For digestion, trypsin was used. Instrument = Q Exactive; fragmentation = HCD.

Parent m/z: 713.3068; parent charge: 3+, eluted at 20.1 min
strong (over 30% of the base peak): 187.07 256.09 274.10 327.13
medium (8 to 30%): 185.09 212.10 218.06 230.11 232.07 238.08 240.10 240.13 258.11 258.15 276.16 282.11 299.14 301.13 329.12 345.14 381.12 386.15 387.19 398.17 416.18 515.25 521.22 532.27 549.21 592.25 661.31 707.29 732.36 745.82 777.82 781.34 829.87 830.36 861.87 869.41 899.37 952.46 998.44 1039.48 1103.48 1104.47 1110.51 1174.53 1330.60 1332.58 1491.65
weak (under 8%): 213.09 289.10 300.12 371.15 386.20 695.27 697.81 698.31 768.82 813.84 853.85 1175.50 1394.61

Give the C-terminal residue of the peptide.
Lysine, symbol K.

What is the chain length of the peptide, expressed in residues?
Residues: 20.

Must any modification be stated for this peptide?
Yes. Reportable: carbamidomethylation on C8 and oxidation on M13.

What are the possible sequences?
DASAAPAC[Carbamidomethyl]GYASM[Oxidation]HAEQQEK
Confidence: 0.99

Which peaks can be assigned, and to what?
187.07  b2
212.10  int(ASA-H2O)
218.06  int(C[Carbamidomethyl]G)
230.11  int(ASA)
232.07  int(AC[Carbamidomethyl])
240.10  int(EQ-H2O)
240.13  int(AAP)
256.09  b3-H2O
258.11  int(EQ)
258.15  y2-H2O
274.10  b3
276.16  y2
289.10  int(AC[Carbamidomethyl]G)
327.13  b4-H2O
345.14  b4
381.12  int(C[Carbamidomethyl]GY)
386.20  y3-H2O
387.19  y3-NH3
398.17  b5-H2O
416.18  b5
515.25  y4-NH3
532.27  y4
549.21  int(PAC[Carbamidomethyl]GY)
661.31  y5
697.81  y12++
698.31  y12++ iso1
732.36  y6
745.82  y13-CH4SO++
768.82  y13-H2O++
777.82  y13++
829.87  y15-CH4SO++
861.87  y15++
869.41  y7
952.46  y8-CH4SO
998.44  y8-H2O
1039.48  y9-CH4SO
1103.48  y9
1110.51  y10-CH4SO
1174.53  y10
1330.60  y12-CH4SO
1394.61  y12

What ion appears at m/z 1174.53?
The m/z 1174.53 peak is y10, meaning the last 10 residues (ASMHAEQQEK), charge 1+.